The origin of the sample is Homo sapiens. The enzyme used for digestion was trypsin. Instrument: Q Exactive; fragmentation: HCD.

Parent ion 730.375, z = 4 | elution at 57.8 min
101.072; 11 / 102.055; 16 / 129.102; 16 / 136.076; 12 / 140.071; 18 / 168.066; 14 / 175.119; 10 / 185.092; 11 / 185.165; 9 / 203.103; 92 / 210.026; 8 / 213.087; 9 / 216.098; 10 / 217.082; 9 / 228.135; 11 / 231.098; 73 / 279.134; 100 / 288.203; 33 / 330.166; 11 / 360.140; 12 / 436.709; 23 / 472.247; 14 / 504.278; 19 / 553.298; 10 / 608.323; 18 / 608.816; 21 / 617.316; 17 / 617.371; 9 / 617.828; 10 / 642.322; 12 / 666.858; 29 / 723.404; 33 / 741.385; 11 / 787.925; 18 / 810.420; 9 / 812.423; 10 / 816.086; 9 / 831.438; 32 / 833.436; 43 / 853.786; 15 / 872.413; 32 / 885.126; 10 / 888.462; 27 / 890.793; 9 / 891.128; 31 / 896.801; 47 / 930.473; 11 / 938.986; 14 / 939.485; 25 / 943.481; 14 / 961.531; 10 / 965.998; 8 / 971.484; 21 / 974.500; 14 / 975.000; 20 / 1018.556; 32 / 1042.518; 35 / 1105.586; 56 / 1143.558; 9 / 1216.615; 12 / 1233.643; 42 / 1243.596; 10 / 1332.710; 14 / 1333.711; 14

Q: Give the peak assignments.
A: {"175.119": "y1", "288.203": "y2", "504.278": "y4", "833.436": "y7", "961.531": "y8", "1018.556": "y9", "1105.586": "y10", "553.298": "y10^2+", "1233.643": "y11", "1332.710": "y12", "666.858": "y12^2+", "723.404": "y13^2+", "787.925": "y14^2+", "831.438": "y15^2+", "888.462": "y16^2+", "938.986": "y17^2+", "974.500": "y18^2+", "816.086": "y22^3+", "853.786": "y23^3+", "896.801": "y24^3+", "231.098": "b2", "360.140": "b3", "872.413": "b7", "436.709": "b7^2+", "971.484": "b8", "1042.518": "b9", "1143.558": "b10", "1216.615": "y11-NH3", "608.323": "y11-H2O^2+", "608.816": "y11-NH3^2+", "930.473": "y17-NH3^2+", "965.998": "y18-NH3^2+", "213.087": "b2-H2O", "203.103": "a2", "943.481": "a8", "216.098": "internal-TN", "217.082": "internal-SE", "228.135": "internal-LN", "330.166": "internal-SEL", "101.072": "Q immonium", "102.055": "E immonium", "939.485": "y17^2+ isotope", "975.000": "y18^2+ isotope", "1333.711": "y12 isotope"}

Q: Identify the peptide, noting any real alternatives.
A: TEELNREVATNSELVQSGKSEISELR [99%]

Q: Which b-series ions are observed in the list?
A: b2, b3, b7, b8, b9 and b10.

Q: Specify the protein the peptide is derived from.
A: Keratin, type I cytoskeletal 14 (KRT14, P02533), residues 310 to 335; the same sequence is also encoded elsewhere (other genes: 1).